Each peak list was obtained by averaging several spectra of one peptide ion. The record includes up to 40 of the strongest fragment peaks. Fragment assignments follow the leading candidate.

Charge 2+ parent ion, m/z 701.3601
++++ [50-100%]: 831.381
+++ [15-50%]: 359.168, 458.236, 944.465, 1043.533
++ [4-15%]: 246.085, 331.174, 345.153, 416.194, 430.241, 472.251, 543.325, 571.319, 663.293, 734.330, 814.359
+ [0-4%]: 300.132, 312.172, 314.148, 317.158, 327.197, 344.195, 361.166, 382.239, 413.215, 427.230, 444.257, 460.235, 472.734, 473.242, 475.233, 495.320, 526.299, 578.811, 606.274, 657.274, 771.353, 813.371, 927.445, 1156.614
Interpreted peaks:
- y2 +HR, 312.17
- y3 +Y, 475.23
- y4 +M, 606.27
- y5 +G, 663.29
- y6 +A, 734.33
- y7 +P, 831.38
- y7(2+), 416.19
- y8 +L, 944.47
- y8(2+), 472.73
- y9 +V, 1043.53
- y10 +I, 1156.61
- y10(2+), 578.81
- b3 +GGM, 246.09
- b4 +I, 359.17
- b5 +V, 458.24
- b6 +L, 571.32
- y7-17, 814.36
- a4, 331.17
- a5, 430.24
- a6, 543.33
- internal MIV, 344.20
- internal PAGMYH, 657.27
- y8(2+) iso1, 473.24
Rank 1: GGMIVLPAGMYHR (near certain)
Modifications: none
Calculated monoisotopic mass: 1400.7057 Da
Share of listed intensity explained: 87%
Cleavages seen: 9 of 12
Order not fixed by the main ion series: G1-M3, H12-R13

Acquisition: Material from Zea mays was analysed. The method of fragmentation was CID.